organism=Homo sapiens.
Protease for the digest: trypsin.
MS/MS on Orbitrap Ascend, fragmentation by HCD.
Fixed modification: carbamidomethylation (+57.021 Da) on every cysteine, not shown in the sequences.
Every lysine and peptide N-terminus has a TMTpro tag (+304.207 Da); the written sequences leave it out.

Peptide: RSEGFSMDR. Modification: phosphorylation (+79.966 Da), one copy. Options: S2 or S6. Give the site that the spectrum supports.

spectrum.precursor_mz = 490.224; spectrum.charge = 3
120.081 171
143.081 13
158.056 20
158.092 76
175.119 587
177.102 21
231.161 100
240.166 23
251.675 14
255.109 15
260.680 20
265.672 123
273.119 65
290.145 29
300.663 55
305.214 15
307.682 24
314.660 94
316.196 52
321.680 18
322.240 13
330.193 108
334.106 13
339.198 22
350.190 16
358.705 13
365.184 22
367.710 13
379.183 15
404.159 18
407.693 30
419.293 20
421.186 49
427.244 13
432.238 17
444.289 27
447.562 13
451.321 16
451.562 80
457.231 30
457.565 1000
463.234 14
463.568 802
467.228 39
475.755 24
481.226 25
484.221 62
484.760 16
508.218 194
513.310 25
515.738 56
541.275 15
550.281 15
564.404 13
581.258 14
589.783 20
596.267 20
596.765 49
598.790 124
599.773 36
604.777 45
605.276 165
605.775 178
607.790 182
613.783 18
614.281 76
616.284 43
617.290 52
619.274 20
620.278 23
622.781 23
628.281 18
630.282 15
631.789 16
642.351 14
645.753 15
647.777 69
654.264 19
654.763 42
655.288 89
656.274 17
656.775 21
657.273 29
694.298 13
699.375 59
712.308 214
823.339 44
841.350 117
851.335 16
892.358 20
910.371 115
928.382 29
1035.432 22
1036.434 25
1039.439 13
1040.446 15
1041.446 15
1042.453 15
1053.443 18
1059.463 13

For y4+ at 508.218, y6+ at 712.308 and y7+ at 841.350, S2 gives a match and placement on S6 gives none. The modification is located at S2, i.e. RS(ph)EGFSMDR.

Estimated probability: 99%
Ions assigned:
m/z 120.08: imm F
m/z 158.09: y1-NH3+
m/z 175.12: y1+
m/z 231.16: b1++
m/z 265.67: b2-H3PO4++
m/z 273.12: y2-NH3+
m/z 290.15: y2+
m/z 305.21: cleaved tag
m/z 314.66: b2++
m/z 330.19: b3-H3PO4++
m/z 334.11: SMD internal
m/z 358.71: b4-H3PO4++
m/z 379.18: b3++
m/z 404.16: y3-NH3+
m/z 407.69: b4++
m/z 421.19: y3+
m/z 432.24: b5-H3PO4++
m/z 457.57: precursor-H3PO4+++
m/z 475.76: b6-H3PO4++
m/z 481.23: b5++
m/z 484.22: precursor-H2O+++
m/z 508.22: y4+
m/z 515.74: b6-H2O++
m/z 541.28: b7-H3PO4++
m/z 581.26: b7-H2O++
m/z 598.79: b8-H3PO4++
m/z 647.78: b8++
m/z 655.29: y5+
m/z 694.30: y6-H2O+
m/z 712.31: y6+
m/z 823.34: y7-H2O+
m/z 841.35: y7+
m/z 910.37: y8-H3PO4+